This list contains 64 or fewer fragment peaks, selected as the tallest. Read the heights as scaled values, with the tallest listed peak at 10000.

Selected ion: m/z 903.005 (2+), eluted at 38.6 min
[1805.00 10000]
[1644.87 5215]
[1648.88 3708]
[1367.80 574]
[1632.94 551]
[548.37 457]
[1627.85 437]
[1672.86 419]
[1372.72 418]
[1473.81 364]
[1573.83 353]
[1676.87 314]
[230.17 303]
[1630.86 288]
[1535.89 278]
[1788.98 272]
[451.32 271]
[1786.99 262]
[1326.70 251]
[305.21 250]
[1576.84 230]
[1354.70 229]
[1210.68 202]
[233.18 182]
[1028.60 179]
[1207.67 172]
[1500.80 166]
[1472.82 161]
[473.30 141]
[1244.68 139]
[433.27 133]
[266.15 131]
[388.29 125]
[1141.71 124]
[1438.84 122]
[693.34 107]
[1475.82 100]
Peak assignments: y(1) +K(tmtpro) = 451.32, y(8) = 1244.68, b(1) +(tmtpro)-Q = 433.27, b(9) = 1354.70, a(9) = 1326.70, precursor = 1805.00, intact tag = 305.21
Suggested sequence: (tmtpro)-QQSELQSQVK(tmtpro) with a sodium ion in place of a proton (+21.982 Da) (unlocalised)
Conf.: 0.40

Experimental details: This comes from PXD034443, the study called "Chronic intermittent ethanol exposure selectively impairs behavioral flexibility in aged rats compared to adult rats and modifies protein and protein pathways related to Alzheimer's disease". Derived from Rattus norvegicus. Conditions of this sample: material: hippocampus; time: aged (70 weeks old at start); tmt mix: ethanol gavage and water gavage rats; fraction: 22. Digestion of the proteins employed trypsin. Note that the instrument was Q Exactive HF.